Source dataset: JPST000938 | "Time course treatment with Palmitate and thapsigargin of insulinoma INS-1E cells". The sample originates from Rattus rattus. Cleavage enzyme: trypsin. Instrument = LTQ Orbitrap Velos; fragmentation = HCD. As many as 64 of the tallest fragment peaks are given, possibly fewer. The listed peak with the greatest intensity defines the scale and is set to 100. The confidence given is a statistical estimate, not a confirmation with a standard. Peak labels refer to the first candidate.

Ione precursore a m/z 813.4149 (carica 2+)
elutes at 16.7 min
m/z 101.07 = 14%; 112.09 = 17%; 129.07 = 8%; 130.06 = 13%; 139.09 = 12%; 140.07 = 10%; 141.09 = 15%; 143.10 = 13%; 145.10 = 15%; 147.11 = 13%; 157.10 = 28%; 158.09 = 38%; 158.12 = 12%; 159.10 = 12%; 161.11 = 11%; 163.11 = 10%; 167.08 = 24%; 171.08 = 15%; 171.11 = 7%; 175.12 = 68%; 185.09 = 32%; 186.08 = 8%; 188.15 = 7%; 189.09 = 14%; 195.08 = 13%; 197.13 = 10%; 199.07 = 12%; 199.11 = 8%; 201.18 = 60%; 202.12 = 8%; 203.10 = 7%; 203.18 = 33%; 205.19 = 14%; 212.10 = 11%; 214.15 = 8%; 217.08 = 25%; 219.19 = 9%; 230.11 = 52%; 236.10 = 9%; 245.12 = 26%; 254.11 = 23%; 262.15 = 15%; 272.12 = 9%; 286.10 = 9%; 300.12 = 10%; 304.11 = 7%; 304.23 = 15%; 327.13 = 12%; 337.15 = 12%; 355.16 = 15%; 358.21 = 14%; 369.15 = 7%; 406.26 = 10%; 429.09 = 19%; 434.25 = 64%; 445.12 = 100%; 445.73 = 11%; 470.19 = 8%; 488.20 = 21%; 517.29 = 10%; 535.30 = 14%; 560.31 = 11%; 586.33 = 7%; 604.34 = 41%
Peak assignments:
ion	m/z
y1 +R	175.12
y2 +S	262.15
y5 +TQL	604.34
b1 +[iTRAQ8plex]-E	434.25
b2 +T	535.30
y1-NH3	158.09
y2-NH3	245.12
y3-NH3	358.21
y5-H2O	586.33
b2-H2O	517.29
a1	406.26
internal PSS-H2O	254.11
internal PSS	272.12
internal STD-H2O	286.10
internal STD	304.11
internal PSSTD	488.20
Imm-Q	101.07
Imm-R-NH3	112.09
Best candidate: [iTRAQ8plex]-ETPSSTDTQLSR
Conf.: fairly high, 90%
Competing matches: none in contention
Mods: an iTRAQ 8-plex tag on the N-terminus | Molecular formula: C59[13C]7H112N19[15N]O27 | Intensity explained: 34% | Backbone bonds with an ion: 5 of 11 | Source protein: FH2 domain-containing protein 1 (Fhdc1, D3ZL83)